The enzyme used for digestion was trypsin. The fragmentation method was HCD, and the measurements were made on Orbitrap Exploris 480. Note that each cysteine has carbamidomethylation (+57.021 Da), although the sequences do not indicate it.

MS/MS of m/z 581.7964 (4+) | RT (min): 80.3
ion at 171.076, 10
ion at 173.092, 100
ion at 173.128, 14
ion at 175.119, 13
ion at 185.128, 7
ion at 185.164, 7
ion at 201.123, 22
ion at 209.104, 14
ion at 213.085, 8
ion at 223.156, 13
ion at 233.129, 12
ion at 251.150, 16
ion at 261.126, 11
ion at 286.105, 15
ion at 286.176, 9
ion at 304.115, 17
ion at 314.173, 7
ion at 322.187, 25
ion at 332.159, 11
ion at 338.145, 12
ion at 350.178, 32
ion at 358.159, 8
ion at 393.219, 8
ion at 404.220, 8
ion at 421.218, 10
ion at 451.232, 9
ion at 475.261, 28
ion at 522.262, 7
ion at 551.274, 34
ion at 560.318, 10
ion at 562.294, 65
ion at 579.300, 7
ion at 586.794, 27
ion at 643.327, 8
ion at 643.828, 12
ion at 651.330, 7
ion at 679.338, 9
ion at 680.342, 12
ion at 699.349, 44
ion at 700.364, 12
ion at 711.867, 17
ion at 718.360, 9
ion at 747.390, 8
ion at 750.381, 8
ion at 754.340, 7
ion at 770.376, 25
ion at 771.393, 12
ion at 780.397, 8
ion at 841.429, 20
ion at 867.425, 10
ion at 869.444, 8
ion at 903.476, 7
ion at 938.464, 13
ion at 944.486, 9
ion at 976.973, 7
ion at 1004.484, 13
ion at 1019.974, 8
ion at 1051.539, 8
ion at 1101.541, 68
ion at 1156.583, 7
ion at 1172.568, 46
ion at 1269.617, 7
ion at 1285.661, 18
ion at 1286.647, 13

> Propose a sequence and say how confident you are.
TALSTDLEAHLAPYAAHSAQTR (confidence 99%)

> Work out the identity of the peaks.
173.092 → b2
173.128 → internal LS-CO
175.119 → y1
185.128 → internal AL
201.123 → internal LS
209.104 → internal AH
223.156 → internal HL-CO
251.150 → internal HL
286.105 → internal STD-H2O
286.176 → b3
304.115 → internal STD
314.173 → internal LEA
322.187 → internal AHL
332.159 → internal APY
338.145 → internal EAH
350.178 → y6^2
358.159 → internal DLE
404.220 → y3
421.218 → y8^2
451.232 → internal LEAH
475.261 → y4
551.274 → y10^2
562.294 → y5
579.300 → y16^3
586.794 → y11^2
643.327 → y12^2
643.828 → y12^2 iso1
651.330 → y18^3
680.342 → y19^3
699.349 → y6
711.867 → y13^2
747.390 → y14^2
770.376 → y7
841.429 → y8
1004.484 → y9
1101.541 → y10
1172.568 → y11
1285.661 → y12

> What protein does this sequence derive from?
Deoxyguanosinetriphosphate triphosphohydrolase-like protein (dgt, Q1LI89), residues 2 to 23.

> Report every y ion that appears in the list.
y1, y3, y4, y5, y6, y7, y8, y9, y10, y11, y12, y13, y14, y16, y18 and y19.

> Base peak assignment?
m/z 173.092 = b2; the first 2 residues (TA), charge 1+.

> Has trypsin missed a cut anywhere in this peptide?
No site was missed.